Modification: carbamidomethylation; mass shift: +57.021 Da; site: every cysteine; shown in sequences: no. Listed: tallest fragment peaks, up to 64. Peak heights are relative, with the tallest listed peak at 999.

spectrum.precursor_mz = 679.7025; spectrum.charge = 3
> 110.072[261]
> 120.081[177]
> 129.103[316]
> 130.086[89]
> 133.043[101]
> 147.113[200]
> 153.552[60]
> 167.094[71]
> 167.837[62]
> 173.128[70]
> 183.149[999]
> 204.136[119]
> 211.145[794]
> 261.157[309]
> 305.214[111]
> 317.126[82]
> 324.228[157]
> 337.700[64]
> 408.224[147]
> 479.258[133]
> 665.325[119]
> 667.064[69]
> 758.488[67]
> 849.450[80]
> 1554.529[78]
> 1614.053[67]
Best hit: IPLLGVCLGHQAIGEAFGGK
Certainty: 0.90
Molecular formula: C92H149N25O25S | Precursor error: -1.0 ppm | Bond coverage: 9 of 19 | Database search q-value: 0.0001 | Species: Cupriavidus necator | Observed mass: 2036.086 Da | Residues the ladder does not order: I1-P2, L4-Q11, A12-I13, G14-E15
Assignments: 110.072 -> H immonium, 120.081 -> F immonium, 129.103 -> y1-H2O, 130.086 -> y1-NH3, 133.043 -> C(cam) immonium, 147.113 -> y1, 183.149 -> a2, 204.136 -> y2, 211.145 -> b2, 261.157 -> y3, 317.126 -> internal-GVC, 324.228 -> b3, 408.224 -> y4, 479.258 -> y5, 665.325 -> y7, 849.450 -> y9

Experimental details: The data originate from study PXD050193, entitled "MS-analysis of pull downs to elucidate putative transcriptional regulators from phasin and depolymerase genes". Derived from Cupriavidus necator H16. The proteins had been digested by trypsin. The mass spectrometer was Q Exactive HF. Where isotope peaks gave a fragment's charge, it was converted to its singly charged m/z.